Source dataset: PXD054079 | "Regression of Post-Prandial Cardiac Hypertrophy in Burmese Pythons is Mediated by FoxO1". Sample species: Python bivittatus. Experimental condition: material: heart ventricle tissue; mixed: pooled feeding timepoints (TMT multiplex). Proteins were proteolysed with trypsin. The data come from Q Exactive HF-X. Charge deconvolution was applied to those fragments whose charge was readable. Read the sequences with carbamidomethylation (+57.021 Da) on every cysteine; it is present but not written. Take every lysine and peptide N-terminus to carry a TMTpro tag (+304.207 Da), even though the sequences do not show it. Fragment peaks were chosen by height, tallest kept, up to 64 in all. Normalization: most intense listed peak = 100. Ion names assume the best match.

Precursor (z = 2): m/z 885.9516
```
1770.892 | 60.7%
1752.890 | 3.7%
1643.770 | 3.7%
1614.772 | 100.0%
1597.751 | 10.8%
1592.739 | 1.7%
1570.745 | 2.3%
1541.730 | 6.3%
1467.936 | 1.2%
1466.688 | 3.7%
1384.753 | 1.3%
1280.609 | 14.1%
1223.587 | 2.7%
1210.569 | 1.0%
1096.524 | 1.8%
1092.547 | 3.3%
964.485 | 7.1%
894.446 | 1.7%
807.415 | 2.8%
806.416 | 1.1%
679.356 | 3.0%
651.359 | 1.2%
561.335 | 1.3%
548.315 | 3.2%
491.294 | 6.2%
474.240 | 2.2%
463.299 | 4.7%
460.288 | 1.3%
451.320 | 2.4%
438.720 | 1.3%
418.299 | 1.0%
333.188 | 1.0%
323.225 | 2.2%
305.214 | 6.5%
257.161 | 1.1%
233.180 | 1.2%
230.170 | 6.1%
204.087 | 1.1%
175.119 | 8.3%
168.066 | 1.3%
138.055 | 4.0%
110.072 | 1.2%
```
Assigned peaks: 175.12 y1 | 460.29 y4 | 561.34 y5 | 806.42 y7 | 964.49 y9 | 1092.55 y10 | 1223.59 y11 | 1280.61 y12 | 491.29 b1 | 548.32 b2 | 679.36 b3 | 807.42 b4 | 894.45 b5 | 1096.52 b7 | 1210.57 b8 | 257.16 y2-NH3 | 463.30 a1 | 651.36 a3 | 1770.89 precursor | 305.21 cleaved tag
Putative peptide: WGMQSAMNTSVVR, 99%
Mods: only the fixed ones
Formula: C69[13C]7H124N20[15N]2O22S2
Neutral mass: 1769.889 Da
Order taken from the database: S10-V12